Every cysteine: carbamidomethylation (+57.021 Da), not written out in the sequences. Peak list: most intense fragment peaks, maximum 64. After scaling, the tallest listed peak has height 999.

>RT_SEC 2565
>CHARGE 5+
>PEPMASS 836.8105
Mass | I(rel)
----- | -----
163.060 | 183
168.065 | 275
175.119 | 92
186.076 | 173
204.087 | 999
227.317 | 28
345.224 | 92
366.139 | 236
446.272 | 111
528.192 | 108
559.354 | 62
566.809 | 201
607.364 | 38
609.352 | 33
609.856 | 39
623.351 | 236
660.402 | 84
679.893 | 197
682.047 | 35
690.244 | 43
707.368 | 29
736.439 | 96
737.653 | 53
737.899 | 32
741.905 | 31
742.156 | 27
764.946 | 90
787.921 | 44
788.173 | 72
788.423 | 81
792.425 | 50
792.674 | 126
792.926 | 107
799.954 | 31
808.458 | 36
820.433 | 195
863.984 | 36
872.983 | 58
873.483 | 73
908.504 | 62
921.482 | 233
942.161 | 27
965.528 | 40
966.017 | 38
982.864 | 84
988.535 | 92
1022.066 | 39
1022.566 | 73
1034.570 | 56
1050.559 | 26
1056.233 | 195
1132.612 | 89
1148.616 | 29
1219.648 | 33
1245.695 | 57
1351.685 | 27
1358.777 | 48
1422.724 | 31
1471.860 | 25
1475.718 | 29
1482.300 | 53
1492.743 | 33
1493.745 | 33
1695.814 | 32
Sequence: LSLHRPALEDLLLGSEAN[+1216.4229]LTCTLTGLR [0.90]
Chemical formula: C174H295N39O76S
Monoisotopic mass: 4179.0139 Da
Error: +0.5 ppm
Matched intensity: 83%
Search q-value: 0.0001
What each peak is: 168.065 = oxonium HexNAc-2H2O; 175.119 = y1; 186.076 = oxonium HexNAc-H2O; 204.087 = oxonium HexNAc; 345.224 = y3; 366.139 = oxonium HexHexNAc; 446.272 = y4; 528.192 = oxonium Hex2HexNAc; 559.354 = y5; 566.809 = b10++; 607.364 = b5; 623.351 = b11++; 660.402 = y6; 679.893 = b12++; 736.439 = b13++; 764.946 = b14++; 792.425 = Y1++++; 792.674 = Y1++++ 13C; 792.926 = Y1++++ 13C2; 799.954 = b15-NH3++; 808.458 = b15++; 820.433 = y7; 863.984 = b16-H2O++; 872.983 = b16++; 873.483 = b16++ 13C; 908.504 = b17++; 921.482 = y8; 965.528 = b18++; 988.535 = Y0+++; 1022.066 = b19++; 1022.566 = b19++ 13C; 1034.570 = y9; 1056.233 = Y1+++; 1132.612 = b10; 1148.616 = y10; 1219.648 = y11; 1245.695 = b11; 1358.777 = b12; 1471.860 = b13; 1475.718 = y14-NH3; 1482.300 = Y0++; 1492.743 = y14; 1493.745 = y14 13C

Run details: Digestion was done with trypsin. The fragments were produced by HCD.